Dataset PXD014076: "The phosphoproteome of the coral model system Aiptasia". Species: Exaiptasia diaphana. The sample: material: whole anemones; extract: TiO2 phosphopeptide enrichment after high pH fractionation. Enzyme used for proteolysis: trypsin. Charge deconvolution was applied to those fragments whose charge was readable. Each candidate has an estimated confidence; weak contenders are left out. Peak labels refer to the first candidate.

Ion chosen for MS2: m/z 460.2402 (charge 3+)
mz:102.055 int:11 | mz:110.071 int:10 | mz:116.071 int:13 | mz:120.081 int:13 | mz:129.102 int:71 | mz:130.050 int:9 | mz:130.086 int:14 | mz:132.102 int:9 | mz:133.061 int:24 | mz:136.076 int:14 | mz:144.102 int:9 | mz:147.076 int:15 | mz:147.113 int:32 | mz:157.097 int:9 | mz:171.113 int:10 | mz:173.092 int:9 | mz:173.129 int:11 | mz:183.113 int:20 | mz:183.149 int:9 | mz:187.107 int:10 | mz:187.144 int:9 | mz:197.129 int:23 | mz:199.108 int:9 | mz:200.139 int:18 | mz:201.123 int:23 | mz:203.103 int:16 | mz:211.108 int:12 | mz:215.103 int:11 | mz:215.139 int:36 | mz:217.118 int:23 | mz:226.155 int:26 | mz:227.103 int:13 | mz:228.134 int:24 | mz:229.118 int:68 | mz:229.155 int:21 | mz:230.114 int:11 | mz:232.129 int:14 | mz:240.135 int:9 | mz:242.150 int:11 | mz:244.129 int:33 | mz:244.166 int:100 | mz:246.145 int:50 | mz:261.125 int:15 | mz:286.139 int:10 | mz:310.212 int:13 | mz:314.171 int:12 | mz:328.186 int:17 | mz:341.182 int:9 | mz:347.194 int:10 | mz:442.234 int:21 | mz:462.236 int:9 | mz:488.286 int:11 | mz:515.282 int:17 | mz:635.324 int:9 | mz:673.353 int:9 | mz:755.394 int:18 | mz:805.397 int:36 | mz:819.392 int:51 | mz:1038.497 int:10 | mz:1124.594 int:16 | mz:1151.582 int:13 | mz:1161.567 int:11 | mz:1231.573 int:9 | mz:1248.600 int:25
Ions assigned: {"y2": 244.166, "y1-H2O": 129.102, "y1": 147.113, "y2-H2O": 226.155, "y11-NH3": 1248.600, "b2": 228.134, "a2": 200.139, "y3-NH3": 328.186, "y1-NH3": 130.086, "y10": 1151.582, "b2-NH3": 211.108, "y9": 1038.497, "immonium H": 110.071, "y6": 673.353}
Candidates, best first:
  LNLNNHNDVTPK: strong, 90%
Mods: none | Chemical formula: C58H95N19O20 | Intensity explained: 31% | Bond coverage: 5 of 11 | Measured neutral mass: 1377.699 Da | Stretches of unproven order: L1-N2, N4-H6, N7-T10